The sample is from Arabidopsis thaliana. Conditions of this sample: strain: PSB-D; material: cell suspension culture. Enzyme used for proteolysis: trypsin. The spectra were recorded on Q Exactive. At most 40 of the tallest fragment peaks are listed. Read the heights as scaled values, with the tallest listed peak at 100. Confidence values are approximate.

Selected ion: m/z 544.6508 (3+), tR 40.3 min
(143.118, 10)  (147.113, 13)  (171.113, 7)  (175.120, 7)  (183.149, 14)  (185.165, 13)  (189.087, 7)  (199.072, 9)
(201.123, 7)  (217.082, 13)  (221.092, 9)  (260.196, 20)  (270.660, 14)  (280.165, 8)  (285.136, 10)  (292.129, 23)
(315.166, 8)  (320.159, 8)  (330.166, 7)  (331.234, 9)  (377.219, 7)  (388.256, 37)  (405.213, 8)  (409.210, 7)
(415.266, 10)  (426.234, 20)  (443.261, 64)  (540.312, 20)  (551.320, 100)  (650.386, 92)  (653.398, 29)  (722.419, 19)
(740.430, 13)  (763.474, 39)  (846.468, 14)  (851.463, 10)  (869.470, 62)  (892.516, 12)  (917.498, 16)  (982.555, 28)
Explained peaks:
m/z 147.113: y1 +K
m/z 260.196: y2 +L
m/z 331.234: y3 +A
m/z 388.256: y4 +G
m/z 551.320: y5 +Y
m/z 650.386: y6 +V
m/z 763.474: y7 +L
m/z 892.516: y8 +E
m/z 443.261: b4
m/z 540.312: b5 +P
m/z 270.660: b5++
m/z 653.398: b6 +L
m/z 740.430: b7 +S
m/z 869.470: b8 +E
m/z 982.555: b9 +L
m/z 426.234: b4-NH3
m/z 722.419: b7-H2O
m/z 851.463: b8-H2O
m/z 415.266: a4
m/z 189.087: SE-CO internal
m/z 199.072: SE-H2O internal
m/z 201.123: LS internal
m/z 217.082: SE internal
m/z 221.092: YG internal
m/z 292.129: YGA internal
m/z 315.166: TNV internal
m/z 320.159: VYG internal
m/z 330.166: LSE internal
m/z 405.213: YGAL internal
Putative peptide: KTNVPLSELVYGALK, probability 0.99
Molecular formula: C75H126N18O22 | Precursor mass error: +0.7 ppm | Matched intensity: 86% | Cleavages seen: 11 of 14 | Neutral mass: 1630.931 Da